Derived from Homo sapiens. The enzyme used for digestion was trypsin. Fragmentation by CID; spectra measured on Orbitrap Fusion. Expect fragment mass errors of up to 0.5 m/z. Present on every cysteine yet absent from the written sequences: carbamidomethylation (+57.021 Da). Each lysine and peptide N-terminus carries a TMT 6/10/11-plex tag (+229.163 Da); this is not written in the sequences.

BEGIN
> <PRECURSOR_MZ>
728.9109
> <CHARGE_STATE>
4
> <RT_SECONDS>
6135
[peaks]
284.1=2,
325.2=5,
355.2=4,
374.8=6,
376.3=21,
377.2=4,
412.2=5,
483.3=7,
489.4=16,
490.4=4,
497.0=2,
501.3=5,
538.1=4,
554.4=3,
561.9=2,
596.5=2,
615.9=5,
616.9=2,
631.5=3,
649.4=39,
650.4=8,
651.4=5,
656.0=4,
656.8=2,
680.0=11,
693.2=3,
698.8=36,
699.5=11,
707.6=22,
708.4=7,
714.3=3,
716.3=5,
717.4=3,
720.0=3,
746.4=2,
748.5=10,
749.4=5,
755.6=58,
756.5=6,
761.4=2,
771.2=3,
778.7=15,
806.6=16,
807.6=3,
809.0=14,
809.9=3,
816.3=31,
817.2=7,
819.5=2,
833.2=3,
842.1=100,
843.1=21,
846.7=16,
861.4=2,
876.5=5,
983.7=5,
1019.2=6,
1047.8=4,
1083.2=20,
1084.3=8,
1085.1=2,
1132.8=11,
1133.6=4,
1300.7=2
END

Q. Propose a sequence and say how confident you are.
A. AETKLPGQEGAAAPGEAGAVCLK
ID confidence: 99%

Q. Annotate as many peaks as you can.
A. {"y(4)^2+": 374.8, "y(1)": 376.3, "y(1) 13C": 377.2, "b(2)-18": 412.2, "y(2)": 489.4, "y(2) 13C": 490.4, "y(10)^2+": 615.9, "y(3)": 649.4, "y(3) 13C": 650.4, "y(4)": 748.5, "y(4) 13C": 749.4, "b(11)^2+": 771.2, "b(12)^2+ or y(15)-18^2+": 806.6, "y(5)": 819.5, "b(13)^2+": 842.1, "y(6)": 876.5, "b(17)^2+": 1019.2, "b(18)^2+": 1047.8, "b(19)^2+": 1083.2, "b(20)^2+": 1132.8}

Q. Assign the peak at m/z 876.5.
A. The signal at m/z 876.5 corresponds to y(6), namely the last 6 residues (GAVCLK), charge 1+.

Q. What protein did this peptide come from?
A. G protein-regulated inducer of neurite outgrowth 1 (GPRIN1, Q7Z2K8), residues 638 to 660.

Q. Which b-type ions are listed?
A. b11, b13, b17, b18, b19 and b20.

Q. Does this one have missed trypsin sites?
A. 1, after K4.